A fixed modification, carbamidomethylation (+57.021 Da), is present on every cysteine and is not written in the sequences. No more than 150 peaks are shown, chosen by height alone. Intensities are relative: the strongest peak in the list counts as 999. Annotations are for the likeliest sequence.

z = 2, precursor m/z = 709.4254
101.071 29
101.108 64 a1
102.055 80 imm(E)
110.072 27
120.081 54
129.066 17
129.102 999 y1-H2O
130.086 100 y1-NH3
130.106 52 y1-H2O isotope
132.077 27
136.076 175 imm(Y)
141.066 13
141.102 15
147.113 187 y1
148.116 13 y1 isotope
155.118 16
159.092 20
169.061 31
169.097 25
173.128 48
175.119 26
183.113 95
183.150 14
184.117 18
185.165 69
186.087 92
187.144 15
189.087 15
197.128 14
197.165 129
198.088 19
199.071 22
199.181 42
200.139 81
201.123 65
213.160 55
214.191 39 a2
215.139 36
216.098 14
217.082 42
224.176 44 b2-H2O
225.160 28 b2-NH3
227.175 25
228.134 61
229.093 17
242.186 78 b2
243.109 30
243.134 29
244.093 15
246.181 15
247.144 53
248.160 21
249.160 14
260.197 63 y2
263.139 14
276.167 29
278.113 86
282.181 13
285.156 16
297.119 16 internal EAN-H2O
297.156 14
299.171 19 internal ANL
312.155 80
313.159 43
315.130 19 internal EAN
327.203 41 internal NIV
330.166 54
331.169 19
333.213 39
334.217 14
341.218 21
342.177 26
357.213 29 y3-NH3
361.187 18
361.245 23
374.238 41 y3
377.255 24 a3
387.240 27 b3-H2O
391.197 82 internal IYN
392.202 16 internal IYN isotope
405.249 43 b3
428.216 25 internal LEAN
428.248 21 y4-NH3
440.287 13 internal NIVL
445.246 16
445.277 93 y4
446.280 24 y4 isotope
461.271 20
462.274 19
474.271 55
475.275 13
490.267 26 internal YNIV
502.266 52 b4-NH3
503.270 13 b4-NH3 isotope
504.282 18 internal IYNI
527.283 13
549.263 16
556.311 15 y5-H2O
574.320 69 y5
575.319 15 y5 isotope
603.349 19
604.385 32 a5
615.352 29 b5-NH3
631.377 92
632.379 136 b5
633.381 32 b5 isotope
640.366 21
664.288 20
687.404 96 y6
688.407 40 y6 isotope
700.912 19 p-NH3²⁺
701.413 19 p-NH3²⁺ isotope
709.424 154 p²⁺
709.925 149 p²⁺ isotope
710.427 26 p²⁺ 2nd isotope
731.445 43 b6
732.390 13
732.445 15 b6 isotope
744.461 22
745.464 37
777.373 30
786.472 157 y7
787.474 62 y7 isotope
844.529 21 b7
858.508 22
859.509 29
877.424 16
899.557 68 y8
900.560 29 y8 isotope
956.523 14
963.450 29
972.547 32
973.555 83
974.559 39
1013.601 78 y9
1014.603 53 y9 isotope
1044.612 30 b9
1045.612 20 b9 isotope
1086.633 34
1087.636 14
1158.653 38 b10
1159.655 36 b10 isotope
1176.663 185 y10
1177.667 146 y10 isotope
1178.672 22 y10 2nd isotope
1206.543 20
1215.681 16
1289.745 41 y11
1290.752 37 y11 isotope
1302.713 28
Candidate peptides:
1. KIYNIVLEANLK: confident
Molecular formula: C66H112N16O18 | Theoretical neutral mass: 1416.8341 Da | Matched intensity: 62% | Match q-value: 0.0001 | Taxon: Coprothermobacter proteolyticus | Neutral mass: 1416.836 Da
Probably mixed in: ISELNNIGLQSVK/2 at m/z 707.90, with b2 201.123, y2 246.181, b3 330.166, y3 333.213, y4 461.271, y6 631.377, y7 744.461, y8 858.508, y9 972.547

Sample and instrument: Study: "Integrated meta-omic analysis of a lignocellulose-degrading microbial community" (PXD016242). Sample details: organism: SEM1b microbial consortium (Ruminiclostridium thermocellum, Coprothermobacter proteolyticus, Methanothermobacter thermautotrophicus and others); material: cells from culture; medium: spruce cellulose medium; time: 23 h. Proteolytic enzyme: trypsin. Instrument: Q Exactive (fragmentation by HCD).